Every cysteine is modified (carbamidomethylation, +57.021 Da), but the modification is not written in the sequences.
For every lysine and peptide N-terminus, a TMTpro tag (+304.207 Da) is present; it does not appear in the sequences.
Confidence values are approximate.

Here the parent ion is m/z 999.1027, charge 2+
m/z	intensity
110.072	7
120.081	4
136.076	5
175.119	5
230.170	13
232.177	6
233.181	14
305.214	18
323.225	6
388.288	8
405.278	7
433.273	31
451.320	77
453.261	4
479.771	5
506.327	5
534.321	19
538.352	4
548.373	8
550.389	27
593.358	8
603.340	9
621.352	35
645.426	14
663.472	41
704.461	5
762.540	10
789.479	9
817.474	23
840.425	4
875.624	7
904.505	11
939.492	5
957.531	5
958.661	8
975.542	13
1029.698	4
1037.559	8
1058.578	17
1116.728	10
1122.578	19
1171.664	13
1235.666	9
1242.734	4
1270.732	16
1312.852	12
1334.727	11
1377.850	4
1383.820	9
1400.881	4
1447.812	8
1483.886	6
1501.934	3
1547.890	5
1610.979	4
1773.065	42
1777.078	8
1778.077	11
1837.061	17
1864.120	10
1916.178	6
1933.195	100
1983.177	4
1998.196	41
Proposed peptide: QTSPVSAM[Oxidation]LVLVK (confidence 0.99)
PTMs: oxidation on M8
Mass error: +1.0 ppm
Explained intensity: 56%
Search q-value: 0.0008
Source protein: EGF-containing fibulin-like extracellular matrix protein 1 isoform X1 (EFEMP1, A0A9F5IRI0)
Location: 436-448
Organism: Python bivittatus
Order not fixed by the main ion series: P4-V5
Ions assigned:
110.072	7	?
120.081	4	?
136.076	5	?
175.119	5	?
230.170	13	?
232.177	6	?
233.181	14	?
305.214	18	tag ion
323.225	6	?
388.288	8	?
405.278	7	a1
433.273	31	b1
451.320	77	y1
453.261	4	?
479.771	5	?
506.327	5	a2
534.321	19	b2
538.352	4	?
548.373	8	?
550.389	27	y2
593.358	8	a3
603.340	9	b3-H2O
621.352	35	b3
645.426	14	?
663.472	41	y3
704.461	5	?
762.540	10	y4
789.479	9	a5
817.474	23	b5
840.425	4	?
875.624	7	y5
904.505	11	b6
939.492	5	?
957.531	5	b7-H2O
958.661	8	y6-CH4SO
975.542	13	b7
1029.698	4	y7-CH4SO
1037.559	8	?
1058.578	17	b8-CH4SO
1116.728	10	y8-CH4SO
1122.578	19	b8
1171.664	13	b9-CH4SO
1235.666	9	b9
1242.734	4	?
1270.732	16	b10-CH4SO
1312.852	12	y10-CH4SO
1334.727	11	b10
1377.850	4	?
1383.820	9	b11-CH4SO
1400.881	4	?
1447.812	8	b11
1483.886	6	?
1501.934	3	?
1547.890	5	y12-NH3
1610.979	4	?
1773.065	42	?
1777.078	8	?
1778.077	11	?
1837.061	17	?
1864.120	10	?
1916.178	6	?
1933.195	100	?
1983.177	4	?
1998.196	41	?

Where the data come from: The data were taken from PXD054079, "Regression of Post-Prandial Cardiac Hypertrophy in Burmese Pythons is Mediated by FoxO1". Source species: Python bivittatus. The sample: material: heart ventricle tissue; mixed: pooled feeding timepoints (TMT multiplex). The digestion used trypsin. Spectrometer: Q Exactive HF-X. Multiply charged fragments may be listed at their singly charged m/z, since the data were charge-deconvoluted.